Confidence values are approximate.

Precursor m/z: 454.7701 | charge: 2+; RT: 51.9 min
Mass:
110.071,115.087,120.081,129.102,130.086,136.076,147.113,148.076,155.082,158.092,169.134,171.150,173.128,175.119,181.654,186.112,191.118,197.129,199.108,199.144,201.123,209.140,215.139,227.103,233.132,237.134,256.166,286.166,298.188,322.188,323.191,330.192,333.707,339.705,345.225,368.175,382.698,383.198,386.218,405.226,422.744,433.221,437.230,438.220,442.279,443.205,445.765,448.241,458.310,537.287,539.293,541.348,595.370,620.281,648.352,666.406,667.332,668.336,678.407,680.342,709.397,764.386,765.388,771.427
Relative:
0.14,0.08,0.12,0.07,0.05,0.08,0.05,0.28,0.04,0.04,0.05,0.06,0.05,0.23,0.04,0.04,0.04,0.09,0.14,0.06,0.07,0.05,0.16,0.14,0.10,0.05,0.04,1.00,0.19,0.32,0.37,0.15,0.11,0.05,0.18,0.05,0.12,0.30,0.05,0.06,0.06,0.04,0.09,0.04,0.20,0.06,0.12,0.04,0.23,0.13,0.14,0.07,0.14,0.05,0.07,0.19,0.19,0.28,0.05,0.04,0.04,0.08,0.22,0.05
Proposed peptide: ELAHLGIR
Assignment confidence: secure, 99%
Alternatives: none
Mods: none | Formula: C40H69N13O11 | Precursor error: +1.9 ppm | Neutral mass: 907.526 Da | Order not shown by the fragments: E1-L2, G6-I7
Identified fragments: int LAH at 322.188 | y4 at 458.310 | y1 at 175.119 | y6 at 666.406 | y5++ at 298.188 | y3 at 345.225 | a2 at 215.139 | imm H at 110.071 | y5 at 595.370 | precursor-H2O++ at 445.765 | y6++ at 333.707 | b4-H2O at 433.221 | y1-NH3 at 158.092

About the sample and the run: The material is from Mycobacterium tuberculosis H37Rv. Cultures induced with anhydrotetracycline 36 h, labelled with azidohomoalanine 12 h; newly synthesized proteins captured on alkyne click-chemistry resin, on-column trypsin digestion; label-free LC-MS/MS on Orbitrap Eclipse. The protease here was trypsin. Analysis was carried out on Orbitrap Eclipse.